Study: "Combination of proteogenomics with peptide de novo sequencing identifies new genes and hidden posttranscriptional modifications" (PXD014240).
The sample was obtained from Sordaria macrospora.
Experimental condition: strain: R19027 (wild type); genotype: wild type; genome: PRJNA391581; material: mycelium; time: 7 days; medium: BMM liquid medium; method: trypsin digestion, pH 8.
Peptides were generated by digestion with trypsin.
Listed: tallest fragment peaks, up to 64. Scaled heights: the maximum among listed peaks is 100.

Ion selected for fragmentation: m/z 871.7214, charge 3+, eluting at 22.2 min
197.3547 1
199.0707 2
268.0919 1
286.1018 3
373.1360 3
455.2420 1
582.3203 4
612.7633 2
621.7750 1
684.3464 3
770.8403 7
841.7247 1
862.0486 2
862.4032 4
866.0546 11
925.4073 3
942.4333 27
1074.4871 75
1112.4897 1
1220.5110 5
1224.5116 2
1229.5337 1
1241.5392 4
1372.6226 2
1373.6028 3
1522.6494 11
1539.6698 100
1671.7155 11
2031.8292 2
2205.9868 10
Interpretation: [+42.0106]-SSSSPAFRPDPSNPSDC[+57.0215]AENHRR 60%
Observed mass: 2612.142 Da
Assignments:
197.3547 1 unknown
199.0707 2 b2-H2O
268.0919 1 unknown
286.1018 3 b3-H2O
373.1360 3 b4-H2O
455.2420 1 unknown
582.3203 4 y4
612.7633 2 y10-NH3^2
621.7750 1 unknown
684.3464 3 internal-PAFRPD
770.8403 7 unknown
841.7247 1 unknown
862.0486 2 unknown
862.4032 4 b8
866.0546 11 unknown
925.4073 3 y7-NH3
942.4333 27 y7
1074.4871 75 b10
1112.4897 1 unknown
1220.5110 5 unknown
1224.5116 2 y10-NH3
1229.5337 1 unknown
1241.5392 4 y10
1372.6226 2 unknown
1373.6028 3 unknown
1522.6494 11 y13-NH3
1539.6698 100 y13
1671.7155 11 b16
2031.8292 2 b19
2205.9868 10 y19-NH3